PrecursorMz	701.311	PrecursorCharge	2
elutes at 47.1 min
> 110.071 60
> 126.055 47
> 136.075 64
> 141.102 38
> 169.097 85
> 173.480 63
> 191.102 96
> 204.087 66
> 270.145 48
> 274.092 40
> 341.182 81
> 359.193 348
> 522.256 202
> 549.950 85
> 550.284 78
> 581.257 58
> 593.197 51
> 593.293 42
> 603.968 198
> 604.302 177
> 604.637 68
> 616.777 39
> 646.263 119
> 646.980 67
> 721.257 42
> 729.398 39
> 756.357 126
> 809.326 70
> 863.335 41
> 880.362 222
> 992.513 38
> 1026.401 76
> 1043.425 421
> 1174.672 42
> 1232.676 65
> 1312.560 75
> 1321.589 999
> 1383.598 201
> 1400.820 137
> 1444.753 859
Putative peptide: GM[+15.9949]NQQAYAYPATA (99%)
Modified residues: oxidation on M2; Molecular formula: C60H88N16O21S; Share of listed intensity explained: 36%; Backbone bonds with an ion: 6 of 12; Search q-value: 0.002; Protein match: Probable ATP-dependent RNA helicase DDX5 (DDX5, P17844); Location: 587-599; Species: Homo sapiens; Residues whose order the peaks leave open: G1-A6, P10-A11
Fragment assignments: 136.075 is Y immonium, 191.102 is y2, 270.145 is PAT internal, 341.182 is y4-H2O, 359.193 is y4, 522.256 is y5, 593.293 is y6, 646.263 is b6, 756.357 is y7, 809.326 is b7, 863.335 is b8-NH3, 880.362 is b8, 1026.401 is b9-NH3, 1043.425 is b9, 1312.560 is b12

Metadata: Source species: Homo sapiens. Conditions of this sample: run type: fraction series; strain: SK-N-MC expressing HLA-A*02:01; material: cells; health: Ewing sarcoma; treatment: untreated; extract: HLA class I peptides (bb7.2 immunoprecipitation); fraction: 3. Enzyme: none (no digestion step). The mass spectrometer was Orbitrap Fusion.